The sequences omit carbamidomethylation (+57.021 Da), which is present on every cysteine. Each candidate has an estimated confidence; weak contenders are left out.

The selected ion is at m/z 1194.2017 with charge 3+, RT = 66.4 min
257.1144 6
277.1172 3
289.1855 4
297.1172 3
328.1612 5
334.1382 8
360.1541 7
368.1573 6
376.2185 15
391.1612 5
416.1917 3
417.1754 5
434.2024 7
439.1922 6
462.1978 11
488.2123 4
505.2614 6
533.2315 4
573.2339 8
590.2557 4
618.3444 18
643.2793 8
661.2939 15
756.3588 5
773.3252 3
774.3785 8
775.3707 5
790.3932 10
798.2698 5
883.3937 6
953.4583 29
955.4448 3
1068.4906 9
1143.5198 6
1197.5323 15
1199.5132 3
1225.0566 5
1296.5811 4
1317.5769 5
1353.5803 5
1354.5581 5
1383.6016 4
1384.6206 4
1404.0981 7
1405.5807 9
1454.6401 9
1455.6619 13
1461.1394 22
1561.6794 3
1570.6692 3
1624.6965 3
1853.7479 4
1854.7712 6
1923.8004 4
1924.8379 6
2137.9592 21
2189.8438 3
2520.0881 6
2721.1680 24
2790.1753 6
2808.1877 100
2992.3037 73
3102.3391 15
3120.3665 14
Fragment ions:
m/z 289.19: y3 +AAK
m/z 376.22: y4 +S
m/z 505.26: y5 +E
m/z 618.34: y6 +L
m/z 790.39: y8 +GD
m/z 953.46: y9 +Y
m/z 1068.49: y10 +D
m/z 1197.53: y11 +E
m/z 1924.84: y18
m/z 2137.96: y20 +GR
m/z 1404.10: y26^2
m/z 334.14: b3 +GFE
m/z 391.16: b4 +G
m/z 462.20: b5 +A
m/z 590.26: b6 +Q
m/z 661.29: b7 +A
m/z 774.38: b8 +I
m/z 1296.58: b13
m/z 2790.18: y26-NH3
m/z 3102.34: y29-NH3
m/z 573.23: b6-NH3
m/z 643.28: b7-H2O
m/z 756.36: b8-H2O
m/z 434.20: a5
m/z 328.16: internal GAQA
m/z 360.15: internal SSNA
m/z 368.16: internal YFG
Proposed peptide: GFEGAQAISSNAYFGRPEEDASVEDYGDLESAAK (confident)
Modifications: none
Calculated mass: 3579.5914 Da
Share of listed intensity explained: 40%
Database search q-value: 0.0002
From protein: Arf-GAP domain-containing protein (SMACR_09463, A0A8S8ZI51)
Precursor neutral mass: 3579.583 Da
Cleavage: one end was not made by the enzyme

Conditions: The sample was sourced from Sordaria macrospora. Conditions of this sample: strain: R19027 (wild type); genotype: wild type; genome: PRJNA391581; material: mycelium; time: 7 days; medium: BMM liquid medium; method: trypsin digestion, pH 8. The proteins had been digested by trypsin.